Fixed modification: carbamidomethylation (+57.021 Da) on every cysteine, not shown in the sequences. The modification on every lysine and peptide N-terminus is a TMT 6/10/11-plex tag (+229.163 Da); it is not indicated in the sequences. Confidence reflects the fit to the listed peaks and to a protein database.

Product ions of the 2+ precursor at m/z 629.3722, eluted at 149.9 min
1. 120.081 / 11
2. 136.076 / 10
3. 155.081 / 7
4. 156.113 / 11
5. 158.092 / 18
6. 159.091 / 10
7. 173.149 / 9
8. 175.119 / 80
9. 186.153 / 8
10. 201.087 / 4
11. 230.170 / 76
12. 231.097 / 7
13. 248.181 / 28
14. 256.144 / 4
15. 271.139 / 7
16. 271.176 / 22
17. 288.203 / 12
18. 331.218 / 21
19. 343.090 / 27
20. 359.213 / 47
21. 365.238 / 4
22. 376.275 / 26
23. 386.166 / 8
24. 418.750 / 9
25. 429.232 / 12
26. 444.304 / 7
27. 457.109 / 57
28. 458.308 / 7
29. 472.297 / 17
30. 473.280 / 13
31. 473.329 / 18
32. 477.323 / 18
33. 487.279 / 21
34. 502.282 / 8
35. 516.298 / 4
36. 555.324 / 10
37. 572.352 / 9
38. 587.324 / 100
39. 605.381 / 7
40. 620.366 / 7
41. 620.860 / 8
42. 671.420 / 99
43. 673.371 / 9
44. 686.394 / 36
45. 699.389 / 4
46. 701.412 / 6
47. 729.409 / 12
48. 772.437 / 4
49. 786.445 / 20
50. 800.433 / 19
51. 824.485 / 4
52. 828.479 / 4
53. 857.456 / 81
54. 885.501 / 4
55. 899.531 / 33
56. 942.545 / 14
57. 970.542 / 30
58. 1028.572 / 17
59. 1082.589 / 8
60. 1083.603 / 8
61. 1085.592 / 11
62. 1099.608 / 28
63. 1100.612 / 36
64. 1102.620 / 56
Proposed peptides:
1. EIDVNGILR (99%)
PTMs: only the fixed ones
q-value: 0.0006
Taxon: Homo sapiens
Measured neutral mass: 1256.730 Da
Interpreted peaks:
587.324,b3
671.420,y6
857.456,b6
175.119,y1
230.170,intact tag
359.213,b1
686.394,b4
899.531,y8
970.542,b7
271.176,y2-17
331.218,a1
786.445,y7
800.433,b5
158.092,y1-17
472.297,b2
942.545,a7
288.203,y2
555.324,y5-17
572.352,y5
620.860,precursor-17^2
386.166,int(DVNG)
444.304,a2
620.366,precursor-18^2
458.308,y4
271.139,int(VNG)
772.437,a5

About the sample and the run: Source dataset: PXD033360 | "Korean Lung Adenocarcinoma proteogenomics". Organism of origin: Homo sapiens. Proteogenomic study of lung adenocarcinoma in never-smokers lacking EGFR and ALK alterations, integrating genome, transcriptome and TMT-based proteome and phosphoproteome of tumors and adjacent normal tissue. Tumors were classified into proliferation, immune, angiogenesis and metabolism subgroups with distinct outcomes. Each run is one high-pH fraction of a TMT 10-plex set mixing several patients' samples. The sample: material: lung tissue; clinical group: never-smoker lung adenocarcinoma without EGFR or ALK alteration; extract: tryptic peptides, high-pH reversed-phase fraction, global proteome; fraction: 14. Digestion enzyme: trypsin. Mass spectrometer Q Exactive, fragmentation HCD.